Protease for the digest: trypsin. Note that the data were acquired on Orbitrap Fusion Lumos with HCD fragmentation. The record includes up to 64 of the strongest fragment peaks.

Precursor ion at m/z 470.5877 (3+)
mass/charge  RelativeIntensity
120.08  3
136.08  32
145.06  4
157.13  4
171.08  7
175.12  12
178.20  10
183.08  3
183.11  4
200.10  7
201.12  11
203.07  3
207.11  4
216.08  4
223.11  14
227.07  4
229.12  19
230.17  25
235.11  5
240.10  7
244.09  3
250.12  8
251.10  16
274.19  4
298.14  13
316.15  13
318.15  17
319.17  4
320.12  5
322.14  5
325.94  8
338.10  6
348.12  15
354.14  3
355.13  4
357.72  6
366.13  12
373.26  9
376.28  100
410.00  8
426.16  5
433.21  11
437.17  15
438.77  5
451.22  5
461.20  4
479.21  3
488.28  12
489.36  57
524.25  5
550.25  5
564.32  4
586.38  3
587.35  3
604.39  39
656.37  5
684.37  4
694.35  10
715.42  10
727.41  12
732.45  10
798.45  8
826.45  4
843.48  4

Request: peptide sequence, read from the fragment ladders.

For precursor m/z 470.5877 and charge 3+: neutral mass 1408.741 Da.

y ladder as read from the C-terminus, with water plus a proton (19.018) as the base:
y1 376.28: +357.26 = K(+229.16)
y2 489.36: +113.08 = L/I
y3 604.39: +115.03 = D
y4 732.45: +128.06 = Q
Whole peptide (MH+) minus the last y ion: 677.30 = residues not identified by this step

b series (read from the N-terminus; start 1.007, a proton):
b2 229.12: +228.11 = a gap that fits D + L/I, or E + V, or M + P (order open)
b3 316.15: +87.03 = S
b4 479.21: +163.06 = Y
b5 550.25: +71.04 = A

b 550.25 plus y 732.45 differs from the neutral mass plus two protons by 128.06 = Q

Reading, N- to C-terminus: {228.11}SYAQQDLK[+229.1629] (unresolved stretches are given as masses). L = Leu or Ile.

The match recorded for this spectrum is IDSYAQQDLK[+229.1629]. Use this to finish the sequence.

ID accounts for the 228.11 gap (calc. 228.111).
Calculated mass 1408.740 Da; observed 1408.741 Da.

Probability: 0.99
Marked peaks: imm Y = 136.08; int(AQ) = 200.10; a2 = 201.12; int(DS) = 203.07; int(YA-CO) = 207.11; int(SY-CO) = 223.11; b2 = 229.12; cleaved tag = 230.17; int(YA) = 235.11; int(QD) = 244.09; int(SY) = 251.10; b3-H2O = 298.14; b3 = 316.15; int(SYA) = 322.14; int(DSY-H2O) = 348.12; y4-H2O²⁺ = 357.72; int(DSY) = 366.13; y1 = 376.28; int(DSYA) = 437.17; a4 = 451.22; b4-H2O = 461.20; b4 = 479.21; y2 = 489.36; b5 = 550.25; y3-H2O = 586.38; y3 = 604.39; y4-NH3 = 715.42; y4 = 732.45; y5-NH3 = 843.48